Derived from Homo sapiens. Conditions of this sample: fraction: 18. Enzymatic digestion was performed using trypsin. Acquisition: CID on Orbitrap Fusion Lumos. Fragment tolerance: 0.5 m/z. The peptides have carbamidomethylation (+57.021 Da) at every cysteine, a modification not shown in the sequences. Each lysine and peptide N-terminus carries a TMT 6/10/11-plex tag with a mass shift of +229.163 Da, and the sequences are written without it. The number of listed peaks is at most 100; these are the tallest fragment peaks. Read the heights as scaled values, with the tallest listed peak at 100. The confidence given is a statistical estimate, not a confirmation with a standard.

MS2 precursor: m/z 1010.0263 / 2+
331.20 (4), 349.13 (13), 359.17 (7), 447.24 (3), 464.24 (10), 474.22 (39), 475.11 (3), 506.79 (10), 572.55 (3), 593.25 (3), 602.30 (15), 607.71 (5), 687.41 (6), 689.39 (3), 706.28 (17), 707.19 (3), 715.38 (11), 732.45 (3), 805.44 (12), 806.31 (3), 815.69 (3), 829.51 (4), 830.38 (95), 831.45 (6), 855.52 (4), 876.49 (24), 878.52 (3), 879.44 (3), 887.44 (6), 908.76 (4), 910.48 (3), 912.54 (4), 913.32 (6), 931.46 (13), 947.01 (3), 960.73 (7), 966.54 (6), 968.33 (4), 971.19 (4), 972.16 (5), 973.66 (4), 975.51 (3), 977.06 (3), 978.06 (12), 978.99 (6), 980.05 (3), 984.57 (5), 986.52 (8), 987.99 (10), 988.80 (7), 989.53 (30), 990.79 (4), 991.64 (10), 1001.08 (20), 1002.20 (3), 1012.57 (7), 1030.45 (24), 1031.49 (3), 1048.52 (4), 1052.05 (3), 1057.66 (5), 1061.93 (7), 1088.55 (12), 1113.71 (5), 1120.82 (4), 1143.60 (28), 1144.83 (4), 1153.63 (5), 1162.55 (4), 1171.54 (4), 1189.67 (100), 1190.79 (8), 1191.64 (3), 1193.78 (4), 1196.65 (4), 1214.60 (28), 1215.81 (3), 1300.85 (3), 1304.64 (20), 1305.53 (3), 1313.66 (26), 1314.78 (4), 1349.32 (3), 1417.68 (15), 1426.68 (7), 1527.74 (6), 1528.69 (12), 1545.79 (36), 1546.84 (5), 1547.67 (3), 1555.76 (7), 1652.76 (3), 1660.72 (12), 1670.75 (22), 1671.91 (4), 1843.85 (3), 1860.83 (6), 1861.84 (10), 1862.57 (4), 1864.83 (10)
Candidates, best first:
#1 EDQLDTVLAVLEDSSR, near certain, 99%
Elemental formula: C82[13C]4H144N21[15N]O33
Error: +0.5 ppm
Matched intensity: 73%
Bond coverage: 13 of 15
From protein: Integrator complex subunit 4 (INTS4, Q96HW7)
Organism: Homo sapiens
Precursor neutral mass: 2018.038 Da
Order not shown by the fragments: S14-R16
Assignments: 1189.67 -> y11, 830.38 -> b5, 474.22 -> b2, 1545.79 -> y14, 989.53 -> y9, 1214.60 -> b9, 1143.60 -> b8, 1313.66 -> b10, 876.49 -> y8, 1030.45 -> b7, 1670.75 -> b13, 1001.08 -> p-H2O^2+, 1304.64 -> y12, 706.28 -> y6, 1417.68 -> y13, 602.30 -> b3, 349.13 -> y3, 931.46 -> b6, 1088.55 -> y10, 1660.72 -> y15, 805.44 -> y7, 1528.69 -> y14-NH3, 715.38 -> b4, 464.24 -> y4, 1190.79 -> y11 isotope, 1012.57 -> b7-H2O, 1426.68 -> b11, 359.17 -> b1, 1555.76 -> b12, 913.32 -> b6-H2O, 687.41 -> a4, 831.45 -> b5 isotope, 1546.84 -> y14 isotope, 1171.54 -> y11-H2O, 1671.91 -> b13 isotope, 1314.78 -> b10 isotope, 1196.65 -> b9-H2O, 1305.53 -> y12 isotope, 593.25 -> y5, 1031.49 -> b7 isotope, 707.19 -> y6 isotope, 447.24 -> y4-NH3, 806.31 -> y7 isotope, 1652.76 -> b13-H2O, 475.11 -> b2 isotope